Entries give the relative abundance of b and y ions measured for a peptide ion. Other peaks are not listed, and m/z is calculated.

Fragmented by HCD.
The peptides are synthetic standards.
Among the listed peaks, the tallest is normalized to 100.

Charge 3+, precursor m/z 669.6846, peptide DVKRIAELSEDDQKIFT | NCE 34
120.066	100	y1
215.103	12	b2
250.153	2	b4++
267.134	47	y2
306.695	2	b5++
342.214	4	b6++
343.198	2	b3
406.735	14	b7++
463.277	19	b8++
499.299	10	b4
506.793	9	b9++
508.313	9	y4
571.314	12	b10++
612.383	7	b5
628.828	18	b11++
636.372	4	y5
683.420	12	b6
686.341	28	b12++
750.370	13	b13++
812.462	35	b7
814.418	15	b14++
866.425	6	y7
870.960	10	b15++
925.547	18	b8
944.494	3	b16++
1012.579	6	b9
1082.500	3	y9
1141.621	5	b10
1256.648	5	b11
1371.675	5	b12

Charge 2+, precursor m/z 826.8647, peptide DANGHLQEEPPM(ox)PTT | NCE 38
120.066	5	y1
187.071	9	b2
221.113	41	y2
318.166	100	y3
358.136	5	b4
433.194	7	b8++
465.201	7	y4
495.195	90	b5
546.241	9	b10++
562.254	10	y5
594.768	6	b11++
608.279	81	b6
659.307	44	y6
736.337	49	b7
865.380	63	b8
994.422	86	b9
1091.475	9	b10

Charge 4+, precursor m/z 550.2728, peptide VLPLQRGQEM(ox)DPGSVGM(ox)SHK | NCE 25
147.113	1	y1
213.160	17	b2
284.172	1	y2
288.134	1	y5++
337.668	2	y6++
381.184	1	y7++
458.221	18	y9++
515.735	1	y10++
575.261	7	y5
592.598	5	y16+++
630.293	4	y17+++
642.324	2	b11++
662.644	100	y18+++
674.329	3	y6
700.338	2	y19+++
719.361	1	b13++
761.361	5	y7
818.383	1	y8
888.394	1	y16++
915.435	4	y9
944.936	1	y17++
1030.462	1	y10

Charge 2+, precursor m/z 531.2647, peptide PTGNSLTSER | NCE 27
175.119	10	y1
199.108	45	b2
256.129	6	b3
304.162	4	y2
370.172	13	b4
391.194	11	y3
457.204	6	b5
482.738	11	y9++
492.241	24	y4
605.325	17	y5
692.357	23	y6
806.400	12	y7
863.422	100	y8
964.469	71	y9

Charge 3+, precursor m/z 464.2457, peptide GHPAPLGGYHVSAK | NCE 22
147.113	2	y1
195.088	67	b2
218.150	1	y2
230.619	1	b5++
271.158	2	y5++
292.140	1	b3
305.182	2	y3
315.672	1	b7++
352.690	1	y6++
363.178	2	b4
381.201	1	y7++
404.250	2	y4
409.711	2	y8++
460.230	2	b5
466.253	1	y9++
494.243	2	b10++
514.780	51	y10++
541.309	2	y5
543.778	1	b11++
550.298	8	y11++
573.314	1	b6
598.825	100	y12++
622.812	2	b13++
630.336	1	b7
704.373	1	y6
761.394	1	y7
818.416	5	y8
850.421	1	b9
931.500	1	y9
1028.552	6	y10

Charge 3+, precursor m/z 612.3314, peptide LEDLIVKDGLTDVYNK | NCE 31
147.113	17	y1
243.134	77	b2
261.156	44	y2
358.161	100	b3
370.185	3	y6++
424.219	44	y3
471.245	27	b4
523.287	37	y4
576.798	55	y10++
584.329	4	b5
626.333	54	y11++
638.314	26	y5
682.875	33	y12++
739.362	47	y6
787.919	8	b14++
796.930	85	y14++
852.446	25	y7
861.451	58	y15++
909.468	41	y8
983.541	9	b9
1024.495	78	y9
1152.589	51	y10
1251.658	29	y11
1364.742	2	y12

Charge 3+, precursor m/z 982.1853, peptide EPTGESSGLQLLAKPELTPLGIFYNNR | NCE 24
175.119	3	y1
227.103	8	b2
289.162	2	y2
328.150	3	b3
385.172	3	b4
403.205	4	y3
514.214	6	b5
547.293	71	y9++
566.268	10	y4
597.817	18	y10++
601.246	3	b6
654.359	1	y11++
688.278	2	b7
713.337	28	y5
745.300	1	b8
754.901	2	b15++
767.407	48	y13++
819.423	2	b16++
826.421	11	y6
831.454	47	y14++
858.384	3	b9
866.973	50	y15++
875.965	2	b17++
883.442	30	y7
923.515	39	y16++
926.489	6	b18++
980.057	29	y17++
986.443	4	b10
996.526	7	y8
1031.557	1	b20++
1044.086	30	y18++
1060.068	1	b21++
1093.579	100	y9
1099.527	8	b11
1100.628	9	y19++
1116.610	1	b22++
1129.139	42	y20++
1172.655	44	y21++
1190.144	2	b23++
1194.627	36	y10
1212.611	7	b12
1216.171	87	y22++
1271.676	1	b24++
1280.692	8	y23++
1283.648	11	b13
1307.711	5	y11
1309.203	15	y24++
1359.727	13	y25++
1411.743	2	b14
1436.753	2	y12
1533.806	40	y13
1661.901	1	y14
1732.938	5	y15
1851.970	1	b18

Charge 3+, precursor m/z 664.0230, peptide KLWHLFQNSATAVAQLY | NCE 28
182.081	62	y1
242.186	1	b2
295.165	48	y2
423.224	3	y3
428.266	2	b3
494.261	2	y4
565.325	3	b4
577.809	4	b9++
613.327	9	b10++
663.851	40	b11++
664.366	62	y6
678.409	4	b5
699.370	90	b12++
748.904	100	b13++
784.423	57	b14++
825.477	3	b6
848.452	68	b15++
904.994	13	b16++
953.536	2	b7
1067.578	2	b8
1225.648	2	b10

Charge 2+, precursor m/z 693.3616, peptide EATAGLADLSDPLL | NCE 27
132.102	26	y1
201.087	8	b2
245.186	21	y2
302.135	8	b3
342.239	100	y3
373.172	5	b4
430.193	8	b5
457.266	19	y4
543.277	30	b6
544.298	12	y5
614.314	21	b7
657.382	12	y6
729.341	19	b8
772.409	8	y7
842.425	22	b9
843.446	15	y8
929.457	11	b10
1013.551	11	y10
1044.484	66	b11
1141.537	18	b12

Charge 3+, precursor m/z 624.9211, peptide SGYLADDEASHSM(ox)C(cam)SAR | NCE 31
145.061	3	b2
175.119	4	y1
246.156	2	y2
308.124	50	b3
333.188	2	y3
421.208	6	b4
432.676	4	y7++
476.192	7	y8++
492.245	2	b5
493.219	4	y4
511.711	8	y9++
576.232	10	y10++
607.272	1	b6
633.746	13	y11++
640.254	4	y5
691.259	42	y12++
726.778	100	y13++
727.286	75	y6
783.320	44	y14++
864.345	8	y7
864.851	4	y15++
893.362	2	y16++
951.377	9	y8
1022.414	4	y9

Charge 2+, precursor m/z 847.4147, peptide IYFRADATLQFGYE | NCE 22
148.060	55	y1
311.124	36	y2
515.214	100	y4
590.311	41	b10++
643.272	44	y5
692.356	72	b12++
773.888	100	b13++
938.473	34	b8
1051.557	54	b9
1179.616	90	b10
1326.684	33	b11
1383.706	39	b12